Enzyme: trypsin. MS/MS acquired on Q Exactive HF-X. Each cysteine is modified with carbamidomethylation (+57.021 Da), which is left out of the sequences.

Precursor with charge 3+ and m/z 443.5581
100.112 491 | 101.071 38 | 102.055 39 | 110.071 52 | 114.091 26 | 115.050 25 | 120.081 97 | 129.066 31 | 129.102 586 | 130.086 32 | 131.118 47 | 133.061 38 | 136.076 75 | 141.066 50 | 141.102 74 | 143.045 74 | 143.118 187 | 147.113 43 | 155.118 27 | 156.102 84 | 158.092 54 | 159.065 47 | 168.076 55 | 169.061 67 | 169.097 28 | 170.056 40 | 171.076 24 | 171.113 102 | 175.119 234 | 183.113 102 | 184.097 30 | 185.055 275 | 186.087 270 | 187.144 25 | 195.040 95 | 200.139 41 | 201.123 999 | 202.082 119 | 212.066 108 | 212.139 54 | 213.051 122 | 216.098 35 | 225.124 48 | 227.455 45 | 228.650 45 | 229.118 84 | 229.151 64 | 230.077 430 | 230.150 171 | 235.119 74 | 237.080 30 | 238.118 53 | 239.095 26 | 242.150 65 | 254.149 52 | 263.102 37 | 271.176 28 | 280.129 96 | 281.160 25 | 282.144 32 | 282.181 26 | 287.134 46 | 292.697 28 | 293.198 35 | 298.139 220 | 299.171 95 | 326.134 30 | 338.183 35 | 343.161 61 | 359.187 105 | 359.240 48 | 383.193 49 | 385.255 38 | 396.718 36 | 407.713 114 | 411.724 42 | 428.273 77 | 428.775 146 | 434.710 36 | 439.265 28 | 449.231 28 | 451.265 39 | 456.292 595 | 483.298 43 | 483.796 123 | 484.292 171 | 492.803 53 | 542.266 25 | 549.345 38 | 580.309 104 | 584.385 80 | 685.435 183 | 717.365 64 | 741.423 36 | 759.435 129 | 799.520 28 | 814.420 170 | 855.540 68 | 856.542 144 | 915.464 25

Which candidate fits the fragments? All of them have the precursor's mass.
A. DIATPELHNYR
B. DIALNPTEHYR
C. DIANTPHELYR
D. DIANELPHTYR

Answer: C
In terms of matched b and y ions, the counts are 3 for A, 3 for B, 10 for C and 4 for D.

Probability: 0.99
Identified fragments:
m/z 102.055: immonium E
m/z 110.071: immonium H
m/z 136.076: immonium Y
m/z 158.092: y1-17
m/z 175.119: y1
m/z 201.123: a2
m/z 229.118: b2
m/z 282.144: b3-18
m/z 287.134: int(ANT)
m/z 299.171: int(IAN)
m/z 338.183: y2
m/z 359.187: y5(2+)
m/z 407.713: y6(2+)
m/z 449.231: y7-18(2+)
m/z 451.265: y3
m/z 542.266: y9-17(2+)
m/z 580.309: y4
m/z 717.365: y5
m/z 814.420: y6
m/z 915.464: y7